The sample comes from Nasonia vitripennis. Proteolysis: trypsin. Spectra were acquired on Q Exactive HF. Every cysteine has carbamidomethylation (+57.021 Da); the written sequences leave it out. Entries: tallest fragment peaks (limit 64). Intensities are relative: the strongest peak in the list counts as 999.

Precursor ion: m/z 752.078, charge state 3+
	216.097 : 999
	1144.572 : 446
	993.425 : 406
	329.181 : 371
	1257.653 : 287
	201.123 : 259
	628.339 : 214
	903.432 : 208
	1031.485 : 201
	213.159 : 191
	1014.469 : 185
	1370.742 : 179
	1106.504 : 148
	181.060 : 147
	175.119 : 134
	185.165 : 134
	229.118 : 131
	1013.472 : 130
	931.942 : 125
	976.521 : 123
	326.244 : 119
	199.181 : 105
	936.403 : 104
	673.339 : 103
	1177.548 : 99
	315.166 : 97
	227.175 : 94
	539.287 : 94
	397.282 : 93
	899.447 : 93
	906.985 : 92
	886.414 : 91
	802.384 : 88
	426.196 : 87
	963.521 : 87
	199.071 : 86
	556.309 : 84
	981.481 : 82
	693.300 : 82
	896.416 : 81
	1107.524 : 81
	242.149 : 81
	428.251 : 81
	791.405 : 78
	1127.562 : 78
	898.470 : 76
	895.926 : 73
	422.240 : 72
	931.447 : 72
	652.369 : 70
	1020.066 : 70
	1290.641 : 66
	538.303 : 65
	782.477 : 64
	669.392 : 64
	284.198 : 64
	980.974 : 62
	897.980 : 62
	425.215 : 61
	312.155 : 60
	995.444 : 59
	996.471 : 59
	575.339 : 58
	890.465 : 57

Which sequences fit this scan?
1. SQLLQNSLLILQTENHFQK [firm]

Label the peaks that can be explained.
199.071 [b2-NH3], 199.181 [LL-CO internal], 201.123 [SL internal], 216.097 [b2], 227.175 [LL internal], 242.149 [QL internal], 312.155 [b3-NH3], 315.166 [NSL internal], 329.181 [b3], 422.240 [y3], 428.251 [NSLL internal], 673.339 [y5], 802.384 [y6], 886.414 [y7-NH3], 897.980 [y15-H2O++], 898.470 [y15-NH3++], 903.432 [y7], 906.985 [y15++], 963.521 [y16++], 1013.472 [y8-H2O], 1014.469 [y8-NH3], 1020.066 [y17++], 1031.485 [y8], 1144.572 [y9], 1257.653 [y10], 1370.742 [y11]

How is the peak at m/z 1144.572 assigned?
At m/z 1144.572: y9, corresponding to the last 9 residues (LQTENHFQK), charge 1+.

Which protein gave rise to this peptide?
Radial spoke head protein 9 homolog (A0A7M7HAE3), residues 25 to 43.

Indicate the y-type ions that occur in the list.
y3, y5, y6, y7, y8, y9, y10, y11, y15, y16 and y17.